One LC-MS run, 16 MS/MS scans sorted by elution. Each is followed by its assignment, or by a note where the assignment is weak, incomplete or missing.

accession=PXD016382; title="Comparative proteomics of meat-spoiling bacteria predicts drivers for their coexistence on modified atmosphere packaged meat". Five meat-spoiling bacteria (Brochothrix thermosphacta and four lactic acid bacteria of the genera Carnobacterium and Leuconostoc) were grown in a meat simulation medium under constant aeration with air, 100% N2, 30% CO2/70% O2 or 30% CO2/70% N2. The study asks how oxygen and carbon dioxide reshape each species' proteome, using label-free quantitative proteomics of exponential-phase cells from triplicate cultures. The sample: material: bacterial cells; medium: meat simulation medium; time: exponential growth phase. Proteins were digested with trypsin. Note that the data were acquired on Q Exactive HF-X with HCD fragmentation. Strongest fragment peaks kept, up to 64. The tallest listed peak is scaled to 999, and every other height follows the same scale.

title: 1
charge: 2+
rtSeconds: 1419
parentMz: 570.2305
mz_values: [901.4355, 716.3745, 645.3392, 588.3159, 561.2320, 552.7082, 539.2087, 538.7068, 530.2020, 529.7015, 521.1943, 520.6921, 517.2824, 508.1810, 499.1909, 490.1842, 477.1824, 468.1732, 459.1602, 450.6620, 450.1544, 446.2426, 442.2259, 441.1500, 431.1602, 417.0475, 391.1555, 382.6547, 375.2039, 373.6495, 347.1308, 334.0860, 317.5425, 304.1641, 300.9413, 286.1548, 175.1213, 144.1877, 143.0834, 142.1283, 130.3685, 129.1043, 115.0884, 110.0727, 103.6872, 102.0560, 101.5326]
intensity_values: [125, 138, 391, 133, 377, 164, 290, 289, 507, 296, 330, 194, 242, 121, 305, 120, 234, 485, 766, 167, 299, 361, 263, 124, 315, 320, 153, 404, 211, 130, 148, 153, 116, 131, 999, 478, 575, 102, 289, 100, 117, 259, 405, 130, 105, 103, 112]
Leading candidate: no confident match

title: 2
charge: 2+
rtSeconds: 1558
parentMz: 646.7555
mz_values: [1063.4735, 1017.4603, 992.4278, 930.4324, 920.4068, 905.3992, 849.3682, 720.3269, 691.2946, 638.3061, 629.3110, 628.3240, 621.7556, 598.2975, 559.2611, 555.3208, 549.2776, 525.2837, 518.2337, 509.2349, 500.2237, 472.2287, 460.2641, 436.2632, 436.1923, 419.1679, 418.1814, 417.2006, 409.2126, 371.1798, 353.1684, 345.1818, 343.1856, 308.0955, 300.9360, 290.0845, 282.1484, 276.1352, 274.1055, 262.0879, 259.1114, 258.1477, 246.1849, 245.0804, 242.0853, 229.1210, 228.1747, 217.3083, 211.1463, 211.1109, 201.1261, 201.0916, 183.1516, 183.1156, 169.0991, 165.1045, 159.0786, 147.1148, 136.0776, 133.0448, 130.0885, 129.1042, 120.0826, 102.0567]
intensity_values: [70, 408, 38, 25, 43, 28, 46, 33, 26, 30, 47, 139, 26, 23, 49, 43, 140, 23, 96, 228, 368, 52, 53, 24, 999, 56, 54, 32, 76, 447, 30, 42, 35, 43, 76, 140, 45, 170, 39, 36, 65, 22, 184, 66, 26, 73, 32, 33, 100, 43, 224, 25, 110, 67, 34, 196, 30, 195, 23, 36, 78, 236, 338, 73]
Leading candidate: no peptide assigned

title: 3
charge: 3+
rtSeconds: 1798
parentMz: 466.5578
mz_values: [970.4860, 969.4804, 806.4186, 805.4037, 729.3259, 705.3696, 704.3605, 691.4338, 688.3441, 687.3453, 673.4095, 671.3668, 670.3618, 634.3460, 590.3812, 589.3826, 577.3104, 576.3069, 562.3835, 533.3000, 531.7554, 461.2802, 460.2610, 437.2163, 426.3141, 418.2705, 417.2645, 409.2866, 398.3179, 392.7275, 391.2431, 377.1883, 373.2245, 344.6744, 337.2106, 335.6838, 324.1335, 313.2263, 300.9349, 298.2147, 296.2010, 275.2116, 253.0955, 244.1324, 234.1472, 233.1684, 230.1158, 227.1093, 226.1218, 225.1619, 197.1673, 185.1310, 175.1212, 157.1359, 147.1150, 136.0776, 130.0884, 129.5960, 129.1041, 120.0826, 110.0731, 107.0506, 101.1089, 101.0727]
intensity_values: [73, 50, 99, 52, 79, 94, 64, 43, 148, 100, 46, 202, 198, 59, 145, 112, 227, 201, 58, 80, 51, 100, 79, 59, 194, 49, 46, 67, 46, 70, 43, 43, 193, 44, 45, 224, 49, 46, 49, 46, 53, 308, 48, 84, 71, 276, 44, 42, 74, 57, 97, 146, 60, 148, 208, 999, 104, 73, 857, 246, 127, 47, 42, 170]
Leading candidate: AEEDYTIDVQSK (20%); KFPEWNQM[Oxidation]SSK (15%)
More than one peptide fits the precursor and some of the fragments.
Interpreted peaks, assuming the first: 147.1150: y1 +K; 234.1472: y2 +S; 461.2802: y4 +VQ; 576.3069: y5 +D; 130.0884: y1-NH3; 671.3668: y6-H2O; 101.1089: imm K; 136.0776: imm Y

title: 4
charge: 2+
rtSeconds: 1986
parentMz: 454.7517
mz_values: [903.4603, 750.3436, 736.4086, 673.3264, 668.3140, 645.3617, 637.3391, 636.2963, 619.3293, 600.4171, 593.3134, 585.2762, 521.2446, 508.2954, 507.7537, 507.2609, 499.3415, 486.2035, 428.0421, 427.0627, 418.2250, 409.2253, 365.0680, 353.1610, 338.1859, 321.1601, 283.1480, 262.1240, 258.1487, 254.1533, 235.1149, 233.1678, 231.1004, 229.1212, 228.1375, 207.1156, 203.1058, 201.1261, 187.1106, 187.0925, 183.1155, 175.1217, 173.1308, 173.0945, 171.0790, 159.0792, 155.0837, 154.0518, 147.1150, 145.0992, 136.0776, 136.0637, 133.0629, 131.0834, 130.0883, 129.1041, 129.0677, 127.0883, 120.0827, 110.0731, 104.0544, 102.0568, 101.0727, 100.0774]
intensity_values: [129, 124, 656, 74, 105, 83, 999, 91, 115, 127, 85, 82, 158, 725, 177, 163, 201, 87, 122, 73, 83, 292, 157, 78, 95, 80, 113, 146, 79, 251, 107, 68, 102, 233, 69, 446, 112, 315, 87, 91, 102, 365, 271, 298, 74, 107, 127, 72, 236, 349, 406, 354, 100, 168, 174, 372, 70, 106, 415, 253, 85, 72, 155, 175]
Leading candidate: ATVEAYVR (80%)
Interpreted peaks: 175.1217: y1 +R; 508.2954: y4 +AYV; 637.3391: y5 +E; 736.4086: y6 +V; 173.0945: b2 +AT; 619.3293: y5-H2O; 155.0837: b2-H2O; 254.1533: b3-H2O; 145.0992: a2; 102.0568: imm E; 136.0776: imm Y

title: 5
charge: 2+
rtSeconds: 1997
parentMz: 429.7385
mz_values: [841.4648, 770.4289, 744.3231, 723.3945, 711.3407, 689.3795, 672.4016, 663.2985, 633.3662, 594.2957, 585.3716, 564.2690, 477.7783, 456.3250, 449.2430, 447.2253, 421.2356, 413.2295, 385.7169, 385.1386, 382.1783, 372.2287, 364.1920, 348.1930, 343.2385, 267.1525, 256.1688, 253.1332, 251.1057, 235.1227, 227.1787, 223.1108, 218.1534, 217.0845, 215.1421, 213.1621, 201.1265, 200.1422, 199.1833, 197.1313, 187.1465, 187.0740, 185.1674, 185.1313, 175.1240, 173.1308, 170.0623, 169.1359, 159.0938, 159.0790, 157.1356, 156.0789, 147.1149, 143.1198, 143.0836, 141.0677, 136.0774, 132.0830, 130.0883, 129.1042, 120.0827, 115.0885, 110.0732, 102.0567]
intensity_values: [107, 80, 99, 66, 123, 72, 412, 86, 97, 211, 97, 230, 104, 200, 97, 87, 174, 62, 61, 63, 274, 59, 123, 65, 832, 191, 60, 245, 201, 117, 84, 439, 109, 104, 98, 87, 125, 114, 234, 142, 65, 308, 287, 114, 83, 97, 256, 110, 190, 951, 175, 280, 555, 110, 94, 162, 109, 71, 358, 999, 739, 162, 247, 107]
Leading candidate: DASEIPVK (90%)
Error: +15.1 ppm; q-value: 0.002; Protein match: DEAD-box ATP-dependent RNA helicase CshA (cshA, A0AAW9JPV5); Residues: 424-431; Residues the ladder does not order: D1-A2, P6-V7
Interpreted peaks: 147.1149: y1 +K; 343.2385: y3 +PV; 456.3250: y4 +I; 585.3716: y5 +E; 672.4016: y6 +S; 187.0740: b2 +DA; 129.1042: y1-H2O; 130.0883: y1-NH3; 385.1386: b4-H2O; 159.0790: a2; 102.0567: imm E

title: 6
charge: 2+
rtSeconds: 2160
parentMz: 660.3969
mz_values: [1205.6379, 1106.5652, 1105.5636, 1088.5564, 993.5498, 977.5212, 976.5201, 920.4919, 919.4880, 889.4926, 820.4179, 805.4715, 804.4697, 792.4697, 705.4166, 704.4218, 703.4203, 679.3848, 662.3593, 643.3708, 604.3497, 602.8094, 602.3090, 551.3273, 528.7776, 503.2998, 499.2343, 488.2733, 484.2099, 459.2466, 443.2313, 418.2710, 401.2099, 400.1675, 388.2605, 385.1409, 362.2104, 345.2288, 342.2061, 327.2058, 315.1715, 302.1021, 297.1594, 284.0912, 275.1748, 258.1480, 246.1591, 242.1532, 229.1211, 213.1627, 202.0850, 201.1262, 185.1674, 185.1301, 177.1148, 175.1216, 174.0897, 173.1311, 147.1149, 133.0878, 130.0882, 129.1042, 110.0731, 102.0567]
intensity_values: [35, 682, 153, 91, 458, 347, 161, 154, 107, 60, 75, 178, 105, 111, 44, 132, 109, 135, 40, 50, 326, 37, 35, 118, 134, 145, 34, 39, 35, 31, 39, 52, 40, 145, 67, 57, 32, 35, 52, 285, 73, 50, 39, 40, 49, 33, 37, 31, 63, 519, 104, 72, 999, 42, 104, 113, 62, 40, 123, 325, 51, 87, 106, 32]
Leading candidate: unassigned

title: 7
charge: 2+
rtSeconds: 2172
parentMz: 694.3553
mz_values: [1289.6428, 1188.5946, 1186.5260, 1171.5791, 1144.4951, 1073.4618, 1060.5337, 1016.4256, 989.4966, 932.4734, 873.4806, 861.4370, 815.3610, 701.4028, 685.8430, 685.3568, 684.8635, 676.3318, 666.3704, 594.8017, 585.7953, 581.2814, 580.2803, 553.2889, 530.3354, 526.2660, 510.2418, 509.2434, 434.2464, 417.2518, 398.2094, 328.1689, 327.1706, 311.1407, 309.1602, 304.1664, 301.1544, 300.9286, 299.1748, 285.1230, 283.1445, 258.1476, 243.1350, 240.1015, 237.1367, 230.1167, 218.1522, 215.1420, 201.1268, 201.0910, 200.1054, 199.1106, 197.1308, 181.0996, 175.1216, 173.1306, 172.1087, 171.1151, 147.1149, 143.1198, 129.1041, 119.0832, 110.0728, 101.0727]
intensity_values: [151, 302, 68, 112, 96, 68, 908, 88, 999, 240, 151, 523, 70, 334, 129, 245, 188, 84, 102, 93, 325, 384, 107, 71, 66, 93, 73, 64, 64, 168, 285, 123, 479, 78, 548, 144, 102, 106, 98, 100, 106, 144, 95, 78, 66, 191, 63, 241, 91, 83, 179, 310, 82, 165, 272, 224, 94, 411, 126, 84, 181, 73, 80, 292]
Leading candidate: not identified

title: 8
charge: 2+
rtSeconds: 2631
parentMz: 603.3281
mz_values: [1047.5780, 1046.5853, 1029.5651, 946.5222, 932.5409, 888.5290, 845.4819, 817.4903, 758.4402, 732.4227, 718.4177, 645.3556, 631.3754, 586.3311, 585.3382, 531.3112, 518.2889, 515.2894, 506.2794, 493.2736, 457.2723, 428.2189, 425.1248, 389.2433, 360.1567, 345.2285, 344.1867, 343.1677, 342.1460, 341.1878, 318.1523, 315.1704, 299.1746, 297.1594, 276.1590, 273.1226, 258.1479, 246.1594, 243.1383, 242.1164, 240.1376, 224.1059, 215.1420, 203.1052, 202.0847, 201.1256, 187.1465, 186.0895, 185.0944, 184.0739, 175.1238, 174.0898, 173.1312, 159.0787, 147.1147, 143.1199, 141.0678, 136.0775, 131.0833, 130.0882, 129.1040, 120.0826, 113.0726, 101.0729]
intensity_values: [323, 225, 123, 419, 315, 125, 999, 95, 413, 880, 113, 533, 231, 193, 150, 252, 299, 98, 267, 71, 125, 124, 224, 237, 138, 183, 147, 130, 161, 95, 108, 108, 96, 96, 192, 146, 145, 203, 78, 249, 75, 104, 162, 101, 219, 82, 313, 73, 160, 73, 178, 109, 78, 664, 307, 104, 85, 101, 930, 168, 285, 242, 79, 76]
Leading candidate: GTTTSLNWVAR (98%)
Error: +17.9 ppm; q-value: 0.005; Protein match: cysteine desulfurase (RAK27_00395, A0AAW9JTU6); Residues: 92-102; Residues the ladder does not order: G1-T2
Interpreted peaks: 175.1238: y1 +R; 246.1594: y2 +A; 345.2285: y3 +V; 531.3112: y4 +W; 645.3556: y5 +N; 758.4402: y6 +L; 845.4819: y7 +S; 946.5222: y8 +T; 1047.5780: y9 +T; 159.0787: b2 +GT; 1029.5651: y9-H2O; 515.2894: y9-H2O++; 141.0678: b2-H2O; 242.1164: b3-H2O; 343.1677: b4-H2O; 131.0833: a2; 297.1594: internal-SLN-H2O; 315.1704: internal-SLN

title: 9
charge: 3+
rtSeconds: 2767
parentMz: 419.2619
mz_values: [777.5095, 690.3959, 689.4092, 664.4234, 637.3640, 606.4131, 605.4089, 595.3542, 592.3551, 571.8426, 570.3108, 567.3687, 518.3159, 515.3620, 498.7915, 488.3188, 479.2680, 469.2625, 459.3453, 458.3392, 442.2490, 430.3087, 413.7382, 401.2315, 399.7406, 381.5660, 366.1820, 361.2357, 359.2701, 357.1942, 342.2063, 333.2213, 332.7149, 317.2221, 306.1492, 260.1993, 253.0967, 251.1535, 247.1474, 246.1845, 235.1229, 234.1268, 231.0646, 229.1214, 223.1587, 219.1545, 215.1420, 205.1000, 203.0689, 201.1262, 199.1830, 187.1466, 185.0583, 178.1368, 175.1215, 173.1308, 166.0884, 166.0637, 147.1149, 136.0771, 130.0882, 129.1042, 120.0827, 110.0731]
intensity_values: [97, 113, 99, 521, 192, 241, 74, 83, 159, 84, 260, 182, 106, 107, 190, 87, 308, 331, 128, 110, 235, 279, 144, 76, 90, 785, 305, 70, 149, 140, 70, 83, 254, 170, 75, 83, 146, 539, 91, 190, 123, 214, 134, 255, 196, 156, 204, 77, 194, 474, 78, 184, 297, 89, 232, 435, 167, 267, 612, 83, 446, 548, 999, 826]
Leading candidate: unknown

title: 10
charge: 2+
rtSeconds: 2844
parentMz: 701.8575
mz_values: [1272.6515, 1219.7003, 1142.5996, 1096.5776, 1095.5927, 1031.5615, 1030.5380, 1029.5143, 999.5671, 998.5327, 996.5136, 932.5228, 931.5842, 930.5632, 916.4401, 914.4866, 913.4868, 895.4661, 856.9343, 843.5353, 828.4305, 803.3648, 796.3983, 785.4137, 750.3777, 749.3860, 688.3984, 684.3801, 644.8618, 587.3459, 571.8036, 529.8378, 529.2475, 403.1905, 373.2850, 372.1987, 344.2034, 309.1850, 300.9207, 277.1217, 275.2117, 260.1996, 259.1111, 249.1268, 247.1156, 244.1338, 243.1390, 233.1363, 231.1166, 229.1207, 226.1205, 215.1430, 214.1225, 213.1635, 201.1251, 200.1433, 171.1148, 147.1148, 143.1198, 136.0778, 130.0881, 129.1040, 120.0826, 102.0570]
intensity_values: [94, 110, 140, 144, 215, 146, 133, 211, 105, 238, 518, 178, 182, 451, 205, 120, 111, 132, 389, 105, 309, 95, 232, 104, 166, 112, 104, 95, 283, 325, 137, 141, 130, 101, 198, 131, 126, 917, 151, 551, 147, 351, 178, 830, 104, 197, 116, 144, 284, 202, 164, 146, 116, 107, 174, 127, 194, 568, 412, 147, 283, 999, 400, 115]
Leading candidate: none found

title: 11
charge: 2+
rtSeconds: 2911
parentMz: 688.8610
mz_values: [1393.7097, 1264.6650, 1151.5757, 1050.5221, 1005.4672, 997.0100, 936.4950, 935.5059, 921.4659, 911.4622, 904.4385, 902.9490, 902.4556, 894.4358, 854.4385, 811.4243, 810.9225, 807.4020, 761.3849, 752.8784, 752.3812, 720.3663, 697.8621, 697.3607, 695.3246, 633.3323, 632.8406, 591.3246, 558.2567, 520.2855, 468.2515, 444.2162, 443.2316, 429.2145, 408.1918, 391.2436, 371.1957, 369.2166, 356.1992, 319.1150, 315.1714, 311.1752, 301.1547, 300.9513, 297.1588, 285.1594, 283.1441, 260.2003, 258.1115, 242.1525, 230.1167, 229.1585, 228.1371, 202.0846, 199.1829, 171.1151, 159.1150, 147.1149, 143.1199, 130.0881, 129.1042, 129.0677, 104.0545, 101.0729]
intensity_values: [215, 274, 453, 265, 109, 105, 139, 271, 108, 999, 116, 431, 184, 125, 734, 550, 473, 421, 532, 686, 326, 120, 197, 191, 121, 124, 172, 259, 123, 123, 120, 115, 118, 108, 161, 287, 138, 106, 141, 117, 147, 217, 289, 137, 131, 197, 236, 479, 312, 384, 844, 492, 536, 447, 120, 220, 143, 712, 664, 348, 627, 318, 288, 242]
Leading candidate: none found

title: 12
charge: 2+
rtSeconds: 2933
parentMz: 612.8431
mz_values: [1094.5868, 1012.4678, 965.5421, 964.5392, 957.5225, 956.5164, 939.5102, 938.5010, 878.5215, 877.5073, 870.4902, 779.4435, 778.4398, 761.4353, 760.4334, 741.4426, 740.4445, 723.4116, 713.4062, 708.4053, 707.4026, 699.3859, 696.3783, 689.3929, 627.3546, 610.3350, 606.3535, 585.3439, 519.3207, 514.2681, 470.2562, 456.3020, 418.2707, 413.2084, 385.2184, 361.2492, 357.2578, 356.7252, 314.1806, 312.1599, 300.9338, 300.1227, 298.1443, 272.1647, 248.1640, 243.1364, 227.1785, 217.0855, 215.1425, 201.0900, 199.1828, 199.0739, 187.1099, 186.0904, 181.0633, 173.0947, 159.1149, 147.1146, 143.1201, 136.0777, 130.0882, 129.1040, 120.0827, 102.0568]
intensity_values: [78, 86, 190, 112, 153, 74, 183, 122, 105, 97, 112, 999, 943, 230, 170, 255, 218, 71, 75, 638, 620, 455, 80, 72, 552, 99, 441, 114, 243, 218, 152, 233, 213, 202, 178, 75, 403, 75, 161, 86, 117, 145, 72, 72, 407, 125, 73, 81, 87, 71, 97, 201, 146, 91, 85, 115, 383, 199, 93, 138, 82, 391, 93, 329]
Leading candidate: no confident match

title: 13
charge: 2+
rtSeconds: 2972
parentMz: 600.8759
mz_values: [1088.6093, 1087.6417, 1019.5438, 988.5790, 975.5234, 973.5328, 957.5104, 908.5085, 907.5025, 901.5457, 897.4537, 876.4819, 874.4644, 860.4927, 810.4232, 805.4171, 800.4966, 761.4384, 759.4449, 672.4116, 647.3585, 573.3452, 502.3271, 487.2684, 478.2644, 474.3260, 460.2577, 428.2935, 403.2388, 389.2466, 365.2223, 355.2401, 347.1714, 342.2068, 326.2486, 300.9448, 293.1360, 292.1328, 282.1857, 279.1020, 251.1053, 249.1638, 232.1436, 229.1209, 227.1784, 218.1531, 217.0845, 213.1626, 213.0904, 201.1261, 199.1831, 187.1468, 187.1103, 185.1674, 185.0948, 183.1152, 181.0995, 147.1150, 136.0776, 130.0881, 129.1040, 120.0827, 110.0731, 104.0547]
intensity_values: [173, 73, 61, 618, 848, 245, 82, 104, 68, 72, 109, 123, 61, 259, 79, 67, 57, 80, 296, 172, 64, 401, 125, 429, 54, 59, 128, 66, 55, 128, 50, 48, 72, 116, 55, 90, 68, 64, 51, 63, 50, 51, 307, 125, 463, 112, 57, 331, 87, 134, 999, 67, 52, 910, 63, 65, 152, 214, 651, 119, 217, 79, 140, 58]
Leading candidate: IVSTNLAILEK (90%)
Error: +20.6 ppm; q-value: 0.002; Protein match: Aminotransferase (RAK27_05955, A0AAW9K0Z6); Residues: 280-290; Residues the ladder does not order: N5-A7, L9-E10
Interpreted peaks: 147.1150: y1 +K; 389.2466: y3 +LE; 502.3271: y4 +I; 800.4966: y7 +NLA; 901.5457: y8 +T; 988.5790: y9 +S; 1087.6417: y10 +V; 213.1626: b2 +IV; 129.1040: y1-H2O; 130.0881: y1-NH3; 282.1857: b3-H2O; 185.1674: a2

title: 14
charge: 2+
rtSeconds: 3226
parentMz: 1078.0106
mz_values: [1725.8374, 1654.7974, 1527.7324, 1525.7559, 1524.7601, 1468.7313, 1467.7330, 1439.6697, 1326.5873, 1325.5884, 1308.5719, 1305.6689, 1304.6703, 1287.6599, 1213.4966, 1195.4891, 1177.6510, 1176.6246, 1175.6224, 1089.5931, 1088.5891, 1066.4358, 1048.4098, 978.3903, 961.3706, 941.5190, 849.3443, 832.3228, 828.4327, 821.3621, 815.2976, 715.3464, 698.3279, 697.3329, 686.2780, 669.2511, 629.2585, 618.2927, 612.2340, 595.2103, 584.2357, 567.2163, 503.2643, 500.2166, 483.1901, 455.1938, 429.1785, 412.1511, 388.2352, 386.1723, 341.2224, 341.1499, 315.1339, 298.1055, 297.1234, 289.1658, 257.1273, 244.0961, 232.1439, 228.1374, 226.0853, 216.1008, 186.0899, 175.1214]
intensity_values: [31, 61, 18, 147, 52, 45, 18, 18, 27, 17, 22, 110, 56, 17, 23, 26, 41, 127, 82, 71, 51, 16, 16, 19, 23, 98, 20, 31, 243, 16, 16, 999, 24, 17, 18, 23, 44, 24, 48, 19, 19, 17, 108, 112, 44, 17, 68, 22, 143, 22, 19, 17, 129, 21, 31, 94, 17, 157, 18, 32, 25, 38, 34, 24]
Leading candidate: unknown

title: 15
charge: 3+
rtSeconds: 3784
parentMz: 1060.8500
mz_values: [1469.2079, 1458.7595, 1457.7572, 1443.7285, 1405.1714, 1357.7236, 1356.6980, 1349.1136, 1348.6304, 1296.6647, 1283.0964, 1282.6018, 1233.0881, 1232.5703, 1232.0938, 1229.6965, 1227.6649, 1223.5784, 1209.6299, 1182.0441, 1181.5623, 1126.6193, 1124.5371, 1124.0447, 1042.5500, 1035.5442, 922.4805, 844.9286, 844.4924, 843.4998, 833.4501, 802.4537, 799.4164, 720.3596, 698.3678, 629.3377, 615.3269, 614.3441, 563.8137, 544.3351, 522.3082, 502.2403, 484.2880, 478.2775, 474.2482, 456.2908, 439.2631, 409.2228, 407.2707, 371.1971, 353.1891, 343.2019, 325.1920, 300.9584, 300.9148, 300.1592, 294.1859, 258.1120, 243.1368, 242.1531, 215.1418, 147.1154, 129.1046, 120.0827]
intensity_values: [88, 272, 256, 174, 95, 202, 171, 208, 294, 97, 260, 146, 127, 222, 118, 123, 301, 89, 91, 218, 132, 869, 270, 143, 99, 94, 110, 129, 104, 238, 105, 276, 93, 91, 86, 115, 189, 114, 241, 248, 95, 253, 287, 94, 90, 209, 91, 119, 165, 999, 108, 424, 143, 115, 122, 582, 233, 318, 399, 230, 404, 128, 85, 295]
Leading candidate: none found

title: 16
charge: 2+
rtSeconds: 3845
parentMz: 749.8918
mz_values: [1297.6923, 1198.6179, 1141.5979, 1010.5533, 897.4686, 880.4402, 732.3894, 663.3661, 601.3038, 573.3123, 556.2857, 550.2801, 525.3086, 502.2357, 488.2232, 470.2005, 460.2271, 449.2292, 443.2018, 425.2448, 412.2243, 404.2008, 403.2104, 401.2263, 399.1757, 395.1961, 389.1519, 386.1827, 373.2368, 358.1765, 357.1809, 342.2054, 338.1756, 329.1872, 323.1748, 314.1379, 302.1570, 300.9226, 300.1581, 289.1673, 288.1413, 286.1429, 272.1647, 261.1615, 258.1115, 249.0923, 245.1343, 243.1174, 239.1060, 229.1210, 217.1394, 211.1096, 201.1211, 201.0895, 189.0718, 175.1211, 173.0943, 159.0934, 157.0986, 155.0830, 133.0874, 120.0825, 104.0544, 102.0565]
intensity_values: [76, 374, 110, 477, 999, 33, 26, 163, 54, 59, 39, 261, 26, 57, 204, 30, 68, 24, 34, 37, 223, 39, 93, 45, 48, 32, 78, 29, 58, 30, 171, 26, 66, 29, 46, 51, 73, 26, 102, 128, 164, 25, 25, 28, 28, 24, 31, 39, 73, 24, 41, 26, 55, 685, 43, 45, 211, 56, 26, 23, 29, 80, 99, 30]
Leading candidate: not identified